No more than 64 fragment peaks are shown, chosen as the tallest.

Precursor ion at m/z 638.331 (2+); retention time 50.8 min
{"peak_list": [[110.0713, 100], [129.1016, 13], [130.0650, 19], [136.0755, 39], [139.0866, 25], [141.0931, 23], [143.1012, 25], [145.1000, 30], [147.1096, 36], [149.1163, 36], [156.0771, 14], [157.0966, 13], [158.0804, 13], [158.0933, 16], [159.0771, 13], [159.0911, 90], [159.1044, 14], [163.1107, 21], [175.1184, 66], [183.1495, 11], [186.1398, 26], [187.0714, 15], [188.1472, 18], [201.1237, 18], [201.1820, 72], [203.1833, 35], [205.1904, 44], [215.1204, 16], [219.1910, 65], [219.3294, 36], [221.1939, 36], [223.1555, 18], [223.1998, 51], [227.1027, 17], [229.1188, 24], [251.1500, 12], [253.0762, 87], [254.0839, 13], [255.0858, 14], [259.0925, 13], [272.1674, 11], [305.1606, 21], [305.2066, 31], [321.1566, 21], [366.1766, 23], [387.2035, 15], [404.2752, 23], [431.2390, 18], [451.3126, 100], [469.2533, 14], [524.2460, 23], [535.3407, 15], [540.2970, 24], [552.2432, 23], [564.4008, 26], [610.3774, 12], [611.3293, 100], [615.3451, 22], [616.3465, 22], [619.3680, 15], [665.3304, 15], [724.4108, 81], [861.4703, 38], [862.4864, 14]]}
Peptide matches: {"ADLDHLAAFFR": "secure, 99%"}
PTMs: none
Formula: C59H86N16O16
Explained intensity: 30%
Cleavages seen: 7 of 10
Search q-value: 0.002
Ions assigned:
110.0713: imm(H)
158.0933: y(1)-NH3
159.0771: a(2)
175.1184: y(1)
187.0714: b(2)
305.1606: y(2)-NH3
366.1766: LDH internal
431.2390: y(7)^2
469.2533: y(3)
524.2460: a(5)
540.2970: y(4)
552.2432: b(5)
611.3293: y(5)
665.3304: b(6)
724.4108: y(6)
861.4703: y(7)

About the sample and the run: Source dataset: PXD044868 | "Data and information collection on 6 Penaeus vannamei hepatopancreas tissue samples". Species: Penaeus vannamei. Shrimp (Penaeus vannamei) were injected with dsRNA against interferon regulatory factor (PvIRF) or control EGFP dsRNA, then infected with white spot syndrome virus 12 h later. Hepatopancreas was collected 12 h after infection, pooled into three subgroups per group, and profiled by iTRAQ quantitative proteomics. Sample conditions: material: hepatopancreas; treatment: white spot syndrome virus infection; time: 12 h post infection. Proteolysis was carried out with trypsin. Note that the instrument was Q Exactive HF.